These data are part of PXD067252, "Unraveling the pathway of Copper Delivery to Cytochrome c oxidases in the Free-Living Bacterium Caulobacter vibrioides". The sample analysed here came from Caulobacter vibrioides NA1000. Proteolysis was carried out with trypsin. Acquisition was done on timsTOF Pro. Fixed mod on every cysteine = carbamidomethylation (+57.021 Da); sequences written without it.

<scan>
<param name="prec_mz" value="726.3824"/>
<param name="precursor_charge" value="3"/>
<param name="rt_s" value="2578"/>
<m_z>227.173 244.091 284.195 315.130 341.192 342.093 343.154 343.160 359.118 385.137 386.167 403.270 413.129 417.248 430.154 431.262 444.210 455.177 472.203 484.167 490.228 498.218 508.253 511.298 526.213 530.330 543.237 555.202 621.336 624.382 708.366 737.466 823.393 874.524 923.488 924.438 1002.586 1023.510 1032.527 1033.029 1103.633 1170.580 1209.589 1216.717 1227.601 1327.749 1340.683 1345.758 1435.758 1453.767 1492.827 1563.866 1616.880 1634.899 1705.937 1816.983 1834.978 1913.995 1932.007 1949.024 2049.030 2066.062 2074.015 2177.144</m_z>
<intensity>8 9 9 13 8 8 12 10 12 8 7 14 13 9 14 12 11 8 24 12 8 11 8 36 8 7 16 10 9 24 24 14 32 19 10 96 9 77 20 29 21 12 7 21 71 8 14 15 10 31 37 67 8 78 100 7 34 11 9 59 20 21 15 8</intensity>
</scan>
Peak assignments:
227.173  LI internal
244.091  NE internal
284.195  LIG internal
315.130  NEA internal
341.192  y(3)
343.160  b(3)
359.118  DNE internal
386.167  NEAA internal
430.154  DNEA internal
444.210  a(4)
455.177  b(4)-NH3
472.203  b(4)
511.298  y(5)
526.213  b(5)-NH3
543.237  b(5)
624.382  y(6)
737.466  y(7)
874.524  y(8)
1002.586  y(9)
1032.527  y(19)++
1033.029  y(19)++ isotope
1103.633  y(10)
1216.717  y(11)
1327.749  y(12)-H2O
1345.758  y(12)
1492.827  y(13)
1563.866  y(14)
1616.880  y(15)-H2O
1634.899  y(15)
1705.937  y(16)
1816.983  y(17)-H2O
1834.978  y(17)
1932.007  y(18)-NH3
1949.024  y(18)
2177.144  prec
Likeliest peptide: IDNEAAAFELTQHLIGLGHK
Match confidence: 99%
Lower-ranked matches: none
Error: -1.1 ppm
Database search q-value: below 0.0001
Precursor neutral mass: 2176.125 Da
Residues the ladder does not order: G16-L17, G18-K20